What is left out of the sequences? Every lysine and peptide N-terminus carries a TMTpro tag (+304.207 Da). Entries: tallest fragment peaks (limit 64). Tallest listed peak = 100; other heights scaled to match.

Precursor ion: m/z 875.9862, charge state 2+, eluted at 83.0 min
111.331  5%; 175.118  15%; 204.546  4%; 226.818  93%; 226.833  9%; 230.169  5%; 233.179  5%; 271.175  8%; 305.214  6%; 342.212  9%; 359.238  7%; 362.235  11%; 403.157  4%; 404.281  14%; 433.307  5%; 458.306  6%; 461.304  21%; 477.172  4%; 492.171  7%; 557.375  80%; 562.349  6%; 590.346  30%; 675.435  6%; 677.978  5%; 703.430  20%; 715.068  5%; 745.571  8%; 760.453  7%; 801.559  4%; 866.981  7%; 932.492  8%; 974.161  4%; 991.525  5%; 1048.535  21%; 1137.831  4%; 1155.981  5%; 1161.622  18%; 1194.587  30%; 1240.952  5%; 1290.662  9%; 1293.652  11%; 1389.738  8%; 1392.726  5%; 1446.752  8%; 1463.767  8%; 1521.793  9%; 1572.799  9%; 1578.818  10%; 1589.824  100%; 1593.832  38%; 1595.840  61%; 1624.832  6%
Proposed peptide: GVEIGDGFDVVALR
Confidence: near certain, 99%
Modifications: only the fixed ones; Molecular formula: C72[13C]7H128N18[15N]2O24; Monoisotopic mass: 1749.9586 Da; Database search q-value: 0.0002; Order taken from the database: D6-G7, F8-D9
Marked peaks: y1 (175.12), y3 (359.24), y4 (458.31), y5 (557.38), y9 (991.53), y10 (1048.54), y11 (1161.62), y12 (1290.66), y13 (1389.74), b1 (362.24), b2 (461.30), b3 (590.35), b4 (703.43), b5 (760.45), b7 (932.49), b9 (1194.59), b10 (1293.65), b11 (1392.73), b12 (1463.77), y2-NH3 (271.18), y3-NH3 (342.21), a2 (433.31), a3 (562.35), a4 (675.44), precursor-H2O(2+) (866.98), tag ion (305.21)

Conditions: The enzyme used for digestion was trypsin. Instrument | Orbitrap Fusion Lumos.